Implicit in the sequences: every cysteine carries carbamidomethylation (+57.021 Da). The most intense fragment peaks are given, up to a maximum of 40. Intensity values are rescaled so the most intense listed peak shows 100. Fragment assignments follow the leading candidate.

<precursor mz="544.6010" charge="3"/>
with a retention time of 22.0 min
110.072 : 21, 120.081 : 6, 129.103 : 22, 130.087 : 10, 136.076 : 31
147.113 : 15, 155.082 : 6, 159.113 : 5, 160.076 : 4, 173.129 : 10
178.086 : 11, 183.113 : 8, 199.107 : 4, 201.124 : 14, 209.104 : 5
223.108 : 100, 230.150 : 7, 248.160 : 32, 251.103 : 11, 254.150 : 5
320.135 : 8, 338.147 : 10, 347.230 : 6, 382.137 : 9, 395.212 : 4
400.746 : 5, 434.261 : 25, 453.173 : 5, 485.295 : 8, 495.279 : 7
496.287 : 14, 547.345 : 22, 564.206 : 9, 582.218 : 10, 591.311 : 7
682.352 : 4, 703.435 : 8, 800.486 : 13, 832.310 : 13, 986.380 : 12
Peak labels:
- imm H, 110.072
- y1-H2O, 129.103
- y1-NH3, 130.087
- imm Y, 136.076
- y1, 147.113
- PG internal, 155.082
- IS-CO internal, 173.129
- IS-H2O internal, 183.113
- IS internal, 201.124
- AH internal, 209.104
- a2, 223.108
- y2-H2O, 230.150
- y2, 248.160
- b2, 251.103
- PGV internal, 254.150
- EAH-H2O internal, 320.135
- EAH internal, 338.147
- y3, 347.230
- HED internal, 382.137
- y8(2+), 400.746
- y4, 434.261
- AHED internal, 453.173
- y5, 547.345
- y11(2+), 591.311
- y13-H2O(2+), 682.352
- y7, 703.435
- y8, 800.486
- b7, 832.310
- b9, 986.380
Best match: SYEAHEDPGVISVTK
Chance of being right: 99%
Monoisotopic mass: 1630.7839 Da; Precursor mass error: -1.6 ppm; Bond coverage: 10 of 14; Observed mass: 1630.781 Da

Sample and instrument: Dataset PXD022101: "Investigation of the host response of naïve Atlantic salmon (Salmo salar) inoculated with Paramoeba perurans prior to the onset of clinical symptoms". The sample derives from Salmo salar. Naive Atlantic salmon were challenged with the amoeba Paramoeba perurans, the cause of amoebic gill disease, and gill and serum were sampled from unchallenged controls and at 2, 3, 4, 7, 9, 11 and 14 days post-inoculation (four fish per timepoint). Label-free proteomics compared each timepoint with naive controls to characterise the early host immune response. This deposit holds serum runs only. Experimental condition: material: blood serum. Digestion was done with trypsin. Instrument = Q Exactive; fragmentation = HCD.